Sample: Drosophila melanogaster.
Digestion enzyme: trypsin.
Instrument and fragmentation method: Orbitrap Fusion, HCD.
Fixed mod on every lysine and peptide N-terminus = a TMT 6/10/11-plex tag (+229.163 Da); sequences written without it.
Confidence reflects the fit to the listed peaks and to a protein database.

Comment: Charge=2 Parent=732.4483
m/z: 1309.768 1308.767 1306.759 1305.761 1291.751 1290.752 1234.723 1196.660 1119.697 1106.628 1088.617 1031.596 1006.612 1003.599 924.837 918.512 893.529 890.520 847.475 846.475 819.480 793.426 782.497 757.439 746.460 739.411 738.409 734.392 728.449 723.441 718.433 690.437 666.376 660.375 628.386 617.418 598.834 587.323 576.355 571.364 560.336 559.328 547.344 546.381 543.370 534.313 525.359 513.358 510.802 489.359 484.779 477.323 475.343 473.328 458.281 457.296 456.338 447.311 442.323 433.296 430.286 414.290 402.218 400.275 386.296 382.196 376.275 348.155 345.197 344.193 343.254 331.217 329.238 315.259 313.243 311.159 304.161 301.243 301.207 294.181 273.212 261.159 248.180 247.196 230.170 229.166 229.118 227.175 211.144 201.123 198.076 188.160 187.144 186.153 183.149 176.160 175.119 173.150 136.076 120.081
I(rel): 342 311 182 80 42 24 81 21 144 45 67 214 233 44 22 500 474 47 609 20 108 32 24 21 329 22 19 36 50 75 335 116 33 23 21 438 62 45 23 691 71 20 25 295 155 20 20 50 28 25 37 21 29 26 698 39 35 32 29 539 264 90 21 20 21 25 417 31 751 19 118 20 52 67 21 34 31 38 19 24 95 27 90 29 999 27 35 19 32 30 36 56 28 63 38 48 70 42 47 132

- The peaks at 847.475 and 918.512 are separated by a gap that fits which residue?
  gap=71.037; residue=alanine (A); residue mass=71.037

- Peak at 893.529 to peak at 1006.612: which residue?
  The spacing of 113.083 matches leucine or isoleucine (L/I), whose residue mass is 113.084.

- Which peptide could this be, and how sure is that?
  {"DLLFEALGK": "secure"}

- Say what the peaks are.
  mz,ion
376.275,y1
433.296,y2
546.381,y3
617.418,y4
746.460,y5
893.529,y6
1006.612,y7
1119.697,y8
345.197,b1
458.281,b2
571.364,b3
718.433,b4
847.475,b5
918.512,b6
1031.596,b7
1088.617,b8
728.449,y5-H2O
430.286,a2
543.370,a3
690.437,a4
819.480,a5
890.520,a6
1003.599,a7
723.441,precursor-H2O^2
227.175,int(LL)
261.159,int(LF)
348.155,int(FEA)
120.081,F immonium
230.170,tag ion

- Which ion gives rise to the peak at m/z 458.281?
  m/z 458.281 is identified as b2, representing the first 2 residues (DL), charge 1+.

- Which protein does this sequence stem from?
  Phenylalanine--tRNA ligase beta subunit (beta-PheRS, Q9VCA5), residues 9 to 17.

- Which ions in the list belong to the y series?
  y1, y2, y3, y4, y5, y6, y7 and y8.

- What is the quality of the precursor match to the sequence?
  The calculated m/z comes out at 732.4473, for an error of +1.3 ppm.